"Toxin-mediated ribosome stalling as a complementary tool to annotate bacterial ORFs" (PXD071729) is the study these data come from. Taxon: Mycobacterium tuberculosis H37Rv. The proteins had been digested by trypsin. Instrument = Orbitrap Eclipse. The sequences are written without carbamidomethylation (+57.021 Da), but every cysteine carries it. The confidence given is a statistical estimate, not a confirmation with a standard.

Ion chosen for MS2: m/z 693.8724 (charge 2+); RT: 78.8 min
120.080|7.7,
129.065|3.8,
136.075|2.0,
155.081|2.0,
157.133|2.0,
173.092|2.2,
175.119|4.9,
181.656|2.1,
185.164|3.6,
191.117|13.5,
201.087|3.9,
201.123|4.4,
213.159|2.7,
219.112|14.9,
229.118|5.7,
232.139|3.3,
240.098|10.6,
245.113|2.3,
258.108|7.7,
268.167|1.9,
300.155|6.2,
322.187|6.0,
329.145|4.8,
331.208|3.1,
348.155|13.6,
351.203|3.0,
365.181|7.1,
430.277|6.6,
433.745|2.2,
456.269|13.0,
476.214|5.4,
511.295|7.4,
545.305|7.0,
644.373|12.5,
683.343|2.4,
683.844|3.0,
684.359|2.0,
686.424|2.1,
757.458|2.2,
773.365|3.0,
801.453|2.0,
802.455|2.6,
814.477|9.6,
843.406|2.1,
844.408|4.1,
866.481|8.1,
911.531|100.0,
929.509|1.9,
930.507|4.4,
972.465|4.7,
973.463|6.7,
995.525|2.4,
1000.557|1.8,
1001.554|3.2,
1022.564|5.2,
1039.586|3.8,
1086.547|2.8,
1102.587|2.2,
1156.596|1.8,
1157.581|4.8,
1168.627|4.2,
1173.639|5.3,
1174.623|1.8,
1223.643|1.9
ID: FAEQPGIVDVVGR
Reliability: 0.99
PTMs: none
Elemental formula: C62H99N17O19
Theoretical neutral mass: 1385.7303 Da
Precursor error: -0.0 ppm
Backbone bonds with an ion: 11 of 12
From protein: Putative cytochrome P450 140 (cyp140, P9WPL9)
Species: Mycobacterium tuberculosis
Neutral mass: 1385.730 Da
Order taken from the database: F1-A2
Annotation: y1 +R (175.119), y2 +G (232.139), y3 +V (331.208), y4 +V (430.277), y5 +D (545.305), y6 +V (644.373), y7 +I (757.458), y8 +G (814.477), y9 +P (911.531), y9^2 (456.269), y10 +Q (1039.586), y11 +E (1168.627), b2 +FA (219.112), b3 +E (348.155), b4 +Q (476.214), y10-NH3 (1022.564), y10-H2O^2 (511.295), a2 (191.117), int(PG) (155.081), int(AE-CO) (173.092), int(IV-CO) (185.164), int(AE) (201.087), int(IV) (213.159), int(EQ-H2O) (240.098), int(EQ) (258.108), int(PGI) (268.167), immonium F (120.080)
Probably mixed in: VNDTADEIDLEPVSHSALR (3+, m/z 694.34): b3 (329.145), y8 (866.481), y9 (995.525), y11 (1223.643)